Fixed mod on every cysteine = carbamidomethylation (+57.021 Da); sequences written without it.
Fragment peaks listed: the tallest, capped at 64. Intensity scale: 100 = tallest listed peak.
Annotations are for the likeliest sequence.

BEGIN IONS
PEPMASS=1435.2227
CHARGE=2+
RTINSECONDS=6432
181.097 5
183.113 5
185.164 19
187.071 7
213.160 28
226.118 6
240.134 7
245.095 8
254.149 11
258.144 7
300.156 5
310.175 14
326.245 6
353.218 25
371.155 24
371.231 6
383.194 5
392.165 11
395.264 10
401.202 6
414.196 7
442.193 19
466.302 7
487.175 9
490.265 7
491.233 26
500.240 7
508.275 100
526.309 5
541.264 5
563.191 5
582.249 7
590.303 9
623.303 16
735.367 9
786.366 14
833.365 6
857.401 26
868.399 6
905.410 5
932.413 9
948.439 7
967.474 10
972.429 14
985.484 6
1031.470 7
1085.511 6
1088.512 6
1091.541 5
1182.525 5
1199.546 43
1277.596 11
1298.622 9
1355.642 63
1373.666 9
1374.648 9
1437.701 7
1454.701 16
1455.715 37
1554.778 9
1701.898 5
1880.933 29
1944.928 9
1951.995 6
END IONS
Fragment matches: y2+ +YK at 310.175, y4+ +PT at 508.275, y5+ +D at 623.303, y6+ +Y at 786.366, y7+ +A at 857.401, y8+ +D at 972.429, y9+ +L at 1085.511, y10+ +N at 1199.546, y11+ +V at 1298.622, y12+ +G at 1355.642, y13+ +V at 1454.701, y17+ at 1944.928, b2+ +VI at 213.160, b3+ +I at 326.245, y4-H2O+ at 490.265, y10-NH3+ at 1182.525, y13-NH3+ at 1437.701, y17-CH4SO+ at 1880.933, b4-H2O+ at 395.264, b5-H2O+ at 466.302, a2+ at 185.164, AD internal at 187.071, PM[+15.9949] internal at 245.095, LDA internal at 300.156, PSAD internal at 371.155, PM[+15.9949]F internal at 392.165, NLDA internal at 414.196, PSADA internal at 442.193, PM[+15.9949]FV internal at 491.233, PM[+15.9949]FVV internal at 590.303
Proposed peptides:
  VIISAPSADAPM[+15.9949]FVVGVNLDAYDPTYK	confident
PTMs: oxidation on M12 | Formula: C131H201N29O41S | Mass error: +1.8 ppm | Explained intensity: 66% | Bond coverage: 14 of 26 | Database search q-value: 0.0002 | Measured neutral mass: 2868.431 Da

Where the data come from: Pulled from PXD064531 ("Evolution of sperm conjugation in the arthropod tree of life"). Experimental condition: organism: Cuerna striata; material: spermatostyles (pooled from several males); extract: SDS-PAGE gel slice, in-gel tryptic digest; fraction: gel slice 3. The sample was digested using trypsin. The experiment used Orbitrap Fusion Lumos as its mass spectrometer.